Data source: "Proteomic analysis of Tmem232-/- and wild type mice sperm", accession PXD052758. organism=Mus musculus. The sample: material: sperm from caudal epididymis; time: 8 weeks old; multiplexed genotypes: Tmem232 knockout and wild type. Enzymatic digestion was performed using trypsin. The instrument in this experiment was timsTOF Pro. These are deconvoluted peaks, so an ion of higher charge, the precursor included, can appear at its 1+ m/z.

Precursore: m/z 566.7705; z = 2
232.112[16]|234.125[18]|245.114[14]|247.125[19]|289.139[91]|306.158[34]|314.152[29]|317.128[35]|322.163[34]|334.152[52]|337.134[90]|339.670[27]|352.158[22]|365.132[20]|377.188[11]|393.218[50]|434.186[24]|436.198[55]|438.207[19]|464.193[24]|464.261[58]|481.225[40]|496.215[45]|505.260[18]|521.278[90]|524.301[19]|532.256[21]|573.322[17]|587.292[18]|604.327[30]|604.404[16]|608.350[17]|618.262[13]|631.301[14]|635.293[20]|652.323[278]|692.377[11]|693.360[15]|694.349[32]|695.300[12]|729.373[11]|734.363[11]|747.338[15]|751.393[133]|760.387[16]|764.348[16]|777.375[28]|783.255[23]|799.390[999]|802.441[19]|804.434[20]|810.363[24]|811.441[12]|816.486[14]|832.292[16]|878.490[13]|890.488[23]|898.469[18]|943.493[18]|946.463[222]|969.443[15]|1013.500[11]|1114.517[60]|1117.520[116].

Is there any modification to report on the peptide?
Negative.

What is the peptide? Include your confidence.
WFFMGAAFR, 99%

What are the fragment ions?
[(306.158, "a_2"), (334.152, "b_2"), (393.218, "y_3"), (464.261, "y_4"), (481.225, "b_3"), (521.278, "y_5"), (635.293, "y_6-NH3"), (652.323, "y_6"), (799.390, "y_7"), (946.463, "y_8")]